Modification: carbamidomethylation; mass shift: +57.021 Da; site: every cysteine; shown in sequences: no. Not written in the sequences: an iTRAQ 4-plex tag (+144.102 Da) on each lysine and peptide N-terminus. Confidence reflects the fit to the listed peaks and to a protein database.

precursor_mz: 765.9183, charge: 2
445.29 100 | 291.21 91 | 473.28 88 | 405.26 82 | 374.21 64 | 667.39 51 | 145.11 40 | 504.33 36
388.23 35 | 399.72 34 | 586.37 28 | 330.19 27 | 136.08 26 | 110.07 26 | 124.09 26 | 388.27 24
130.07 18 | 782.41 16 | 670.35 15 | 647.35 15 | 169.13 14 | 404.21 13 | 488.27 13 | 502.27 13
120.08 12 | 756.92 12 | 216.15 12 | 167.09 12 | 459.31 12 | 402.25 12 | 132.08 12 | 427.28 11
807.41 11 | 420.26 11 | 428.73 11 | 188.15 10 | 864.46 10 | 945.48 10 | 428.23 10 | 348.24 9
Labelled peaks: 291.21 [y_1], 405.26 [y_2], 504.33 [y_3], 667.39 [y_4], 782.41 [y_5], 945.48 [y_6], 216.15 [b_1], 374.21 [b_3], 473.28 [b_4], 586.37 [b_5], 864.46 [b_7], 388.23 [y_2-NH3], 188.15 [a_1], 445.29 [a_4], 756.92 [prec-H2O 2+], 136.08 [imm. Y], 145.11 [intact tag]
Best candidate: ATGVLYDYVNK (high)
Mods: only the fixed ones
Monoisotopic mass: 1529.8333 Da
Error: -7.4 ppm
Cleavages seen: 9 of 10
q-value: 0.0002
Protein's organism: Homo sapiens
Order not fixed by the main ion series: T2-G3

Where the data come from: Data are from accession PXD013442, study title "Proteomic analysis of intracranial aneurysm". This one is from Homo sapiens. Experimental condition: material: brain vessel tissue; groups in itraq mix: control and three intracranial aneurysm subgroups (pooled). enzyme=trypsin. MS2 spectra: HCD, acquired on LTQ Orbitrap.